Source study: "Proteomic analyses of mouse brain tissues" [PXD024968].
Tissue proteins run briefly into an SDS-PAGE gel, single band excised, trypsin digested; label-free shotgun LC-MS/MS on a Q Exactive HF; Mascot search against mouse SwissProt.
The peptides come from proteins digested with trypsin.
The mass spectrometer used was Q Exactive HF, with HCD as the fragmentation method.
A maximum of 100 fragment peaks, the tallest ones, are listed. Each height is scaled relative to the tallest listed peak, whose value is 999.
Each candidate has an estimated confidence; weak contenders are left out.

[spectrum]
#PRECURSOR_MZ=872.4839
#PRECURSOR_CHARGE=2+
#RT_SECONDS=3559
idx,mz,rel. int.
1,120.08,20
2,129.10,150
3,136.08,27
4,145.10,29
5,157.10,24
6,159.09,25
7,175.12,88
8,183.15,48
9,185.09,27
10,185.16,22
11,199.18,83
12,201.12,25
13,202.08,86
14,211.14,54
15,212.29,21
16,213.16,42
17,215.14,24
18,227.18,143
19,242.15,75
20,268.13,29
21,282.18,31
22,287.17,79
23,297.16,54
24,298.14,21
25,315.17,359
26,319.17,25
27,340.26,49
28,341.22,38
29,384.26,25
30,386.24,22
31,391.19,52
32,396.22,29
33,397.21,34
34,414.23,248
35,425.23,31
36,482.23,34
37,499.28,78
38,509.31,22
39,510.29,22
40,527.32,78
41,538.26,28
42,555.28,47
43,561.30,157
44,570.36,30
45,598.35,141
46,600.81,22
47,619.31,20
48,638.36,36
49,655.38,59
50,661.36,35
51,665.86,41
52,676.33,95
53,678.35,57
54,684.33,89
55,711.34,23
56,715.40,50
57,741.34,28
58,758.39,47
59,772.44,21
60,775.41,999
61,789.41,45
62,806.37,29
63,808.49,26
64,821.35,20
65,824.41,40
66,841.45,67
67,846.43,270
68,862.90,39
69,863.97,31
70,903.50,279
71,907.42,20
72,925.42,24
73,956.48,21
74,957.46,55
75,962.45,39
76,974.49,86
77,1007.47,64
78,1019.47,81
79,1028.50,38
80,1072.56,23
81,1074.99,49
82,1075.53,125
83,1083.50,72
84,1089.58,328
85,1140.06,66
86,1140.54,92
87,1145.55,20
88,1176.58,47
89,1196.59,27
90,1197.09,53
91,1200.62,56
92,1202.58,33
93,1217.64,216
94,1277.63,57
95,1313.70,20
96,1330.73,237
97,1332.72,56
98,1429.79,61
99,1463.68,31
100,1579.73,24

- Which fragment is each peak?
  y1 +R (175.12) | y3 +SG (319.17) | y4 +Y (482.23) | y6 +PV (678.35) | y7 +P (775.41) | y8 +K (903.50) | y9 +W (1089.58) | y10 +Q (1217.64) | y11 +L (1330.73) | y11++ (665.86) | y12 +V (1429.79) | y12++ (715.40) | b2 +NS (202.08) | b3 +L (315.17) | b4 +V (414.23) | b5 +L (527.32) | b6 +Q (655.38) | b7 +W (841.45) | y7-NH3 (758.39) | y9-NH3 (1072.56) | y10-NH3 (1200.62) | y10-NH3++ (600.81) | y11-NH3 (1313.70) | b3-H2O (297.16) | b3-NH3 (298.14) | b4-H2O (396.22) | b4-NH3 (397.21) | b5-H2O (509.31) | b5-NH3 (510.29) | a3 (287.17) | a4 (386.24) | precursor-NH3++ (863.97) | internal LV-CO (185.16) | internal SL (201.12) | internal LV (213.16) | internal LQ (242.15) | internal VLQ (341.22) | imm(Y) (136.08) | imm(W) (159.09)

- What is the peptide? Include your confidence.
  NSLVLQWKPPVYSGR
Reliability: 99%

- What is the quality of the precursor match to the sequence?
  The expected m/z is 872.4807, making the error +3.7 ppm.

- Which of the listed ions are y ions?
  y1, y3, y4, y6, y7, y8, y9, y10, y11 and y12.

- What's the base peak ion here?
  Peak at m/z 775.41, assigned y7: the last 7 residues (PPVYSGR), charge 1+.